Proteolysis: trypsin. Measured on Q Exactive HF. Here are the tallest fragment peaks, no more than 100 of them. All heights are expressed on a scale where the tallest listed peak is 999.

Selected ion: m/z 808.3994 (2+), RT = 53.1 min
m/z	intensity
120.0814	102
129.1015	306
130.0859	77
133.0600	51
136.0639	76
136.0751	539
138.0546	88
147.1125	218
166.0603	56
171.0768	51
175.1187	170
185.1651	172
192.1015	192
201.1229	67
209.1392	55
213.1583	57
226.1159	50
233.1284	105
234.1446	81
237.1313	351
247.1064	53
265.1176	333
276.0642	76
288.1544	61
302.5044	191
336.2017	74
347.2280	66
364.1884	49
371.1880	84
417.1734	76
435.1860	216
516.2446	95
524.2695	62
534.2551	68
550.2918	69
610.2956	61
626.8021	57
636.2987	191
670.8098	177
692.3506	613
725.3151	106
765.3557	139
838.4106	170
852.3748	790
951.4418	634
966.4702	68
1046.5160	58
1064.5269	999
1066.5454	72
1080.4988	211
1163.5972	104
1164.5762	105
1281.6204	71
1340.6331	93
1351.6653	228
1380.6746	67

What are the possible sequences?
YTSTVLVSEC(+57.02)ELSK 0.99

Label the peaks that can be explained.
129.1015 → y1-H2O
130.0859 → y1-NH3
136.0751 → immonium Y
147.1125 → y1
185.1651 → internal VL-CO
201.1229 → internal TV
213.1583 → internal VL
234.1446 → y2
247.1064 → b2-H2O
265.1176 → b2
288.1544 → internal STV
347.2280 → y3
435.1860 → b4-H2O
534.2551 → b5-H2O
636.2987 → y5
852.3748 → y7
951.4418 → y8
1046.5160 → y9-H2O
1064.5269 → y9
1163.5972 → y10
1351.6653 → y12

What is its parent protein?
FGFR1 oncogene partner (FOP) N-terminal dimerisation domain-containing protein (100119814, A0A7M7GDM1), residues 72 to 85.

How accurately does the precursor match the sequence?
Referenced to the computed m/z of 808.3978, the error is +2.0 ppm.

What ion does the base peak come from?
Identity of m/z 1064.5269: y9 - the last 9 residues (LVSECELSK), charge 1+.

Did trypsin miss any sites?
None were missed.